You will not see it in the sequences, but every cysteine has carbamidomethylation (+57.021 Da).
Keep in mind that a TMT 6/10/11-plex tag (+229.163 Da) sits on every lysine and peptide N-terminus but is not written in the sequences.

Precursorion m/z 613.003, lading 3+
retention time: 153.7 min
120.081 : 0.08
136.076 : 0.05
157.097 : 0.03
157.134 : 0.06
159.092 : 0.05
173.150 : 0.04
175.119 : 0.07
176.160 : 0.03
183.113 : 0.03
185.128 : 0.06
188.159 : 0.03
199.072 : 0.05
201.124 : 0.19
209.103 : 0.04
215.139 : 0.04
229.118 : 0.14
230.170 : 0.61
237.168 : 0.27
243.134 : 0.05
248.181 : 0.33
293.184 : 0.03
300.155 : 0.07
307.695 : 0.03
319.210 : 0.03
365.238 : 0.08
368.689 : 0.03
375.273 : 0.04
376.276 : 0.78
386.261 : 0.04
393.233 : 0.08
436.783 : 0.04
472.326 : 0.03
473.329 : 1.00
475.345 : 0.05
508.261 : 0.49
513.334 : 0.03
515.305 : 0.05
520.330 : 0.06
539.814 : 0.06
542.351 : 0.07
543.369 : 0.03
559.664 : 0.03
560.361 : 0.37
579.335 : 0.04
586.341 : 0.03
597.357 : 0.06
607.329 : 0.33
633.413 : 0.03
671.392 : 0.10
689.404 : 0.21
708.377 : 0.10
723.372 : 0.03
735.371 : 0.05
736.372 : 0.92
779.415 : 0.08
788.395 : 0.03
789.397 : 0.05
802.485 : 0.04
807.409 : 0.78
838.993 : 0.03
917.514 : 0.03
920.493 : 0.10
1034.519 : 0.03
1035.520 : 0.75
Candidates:
1. YDVEALDLESPK - 0.99
Mods: only the fixed ones; Calculated mass: 1835.9922 Da; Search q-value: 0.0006; Source protein: Histidine-rich glycoprotein (HRG, P04196); Species: Homo sapiens; Precursor neutral mass: 1835.987 Da; Specificity: one end was not made by the enzyme
Peak assignments:
120.081 : 0.08 n/a
136.076 : 0.05 immonium Y
157.097 : 0.03 n/a
157.134 : 0.06 int AL-CO
159.092 : 0.05 n/a
173.150 : 0.04 n/a
175.119 : 0.07 n/a
176.160 : 0.03 n/a
183.113 : 0.03 n/a
185.128 : 0.06 int AL
188.159 : 0.03 n/a
199.072 : 0.05 n/a
201.124 : 0.19 int VE-CO
209.103 : 0.04 n/a
215.139 : 0.04 int LE-CO
229.118 : 0.14 int VE
230.170 : 0.61 whole tag
237.168 : 0.27 y_2(2+)
243.134 : 0.05 int LE
248.181 : 0.33 n/a
293.184 : 0.03 n/a
300.155 : 0.07 int VEA
307.695 : 0.03 n/a
319.210 : 0.03 n/a
365.238 : 0.08 a_1
368.689 : 0.03 n/a
375.273 : 0.04 n/a
376.276 : 0.78 y_1
386.261 : 0.04 n/a
393.233 : 0.08 b_1
436.783 : 0.04 n/a
472.326 : 0.03 n/a
473.329 : 1.00 y_2
475.345 : 0.05 n/a
508.261 : 0.49 b_2
513.334 : 0.03 n/a
515.305 : 0.05 n/a
520.330 : 0.06 n/a
539.814 : 0.06 n/a
542.351 : 0.07 y_3-H2O
543.369 : 0.03 n/a
559.664 : 0.03 n/a
560.361 : 0.37 y_3
579.335 : 0.04 a_3
586.341 : 0.03 n/a
597.357 : 0.06 n/a
607.329 : 0.33 b_3
633.413 : 0.03 n/a
671.392 : 0.10 y_4-H2O
689.404 : 0.21 y_4
708.377 : 0.10 a_4
723.372 : 0.03 n/a
735.371 : 0.05 n/a
736.372 : 0.92 b_4
779.415 : 0.08 a_5
788.395 : 0.03 n/a
789.397 : 0.05 b_5-H2O
802.485 : 0.04 y_5
807.409 : 0.78 b_5
838.993 : 0.03 n/a
917.514 : 0.03 y_6
920.493 : 0.10 b_6
1034.519 : 0.03 n/a
1035.520 : 0.75 b_7

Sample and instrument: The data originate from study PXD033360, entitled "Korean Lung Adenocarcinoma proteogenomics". In terms of species, the sample is from Homo sapiens. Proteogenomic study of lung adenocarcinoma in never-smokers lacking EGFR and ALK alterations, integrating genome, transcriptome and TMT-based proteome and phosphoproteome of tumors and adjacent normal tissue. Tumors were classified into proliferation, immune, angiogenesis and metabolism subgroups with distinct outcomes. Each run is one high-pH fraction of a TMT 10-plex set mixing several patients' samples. Experimental condition: material: lung tissue; clinical group: never-smoker lung adenocarcinoma without EGFR or ALK alteration; extract: tryptic peptides, high-pH reversed-phase fraction, global proteome; fraction: 2. Enzyme: trypsin. For these measurements the instrument was Q Exactive and fragmentation was done by HCD.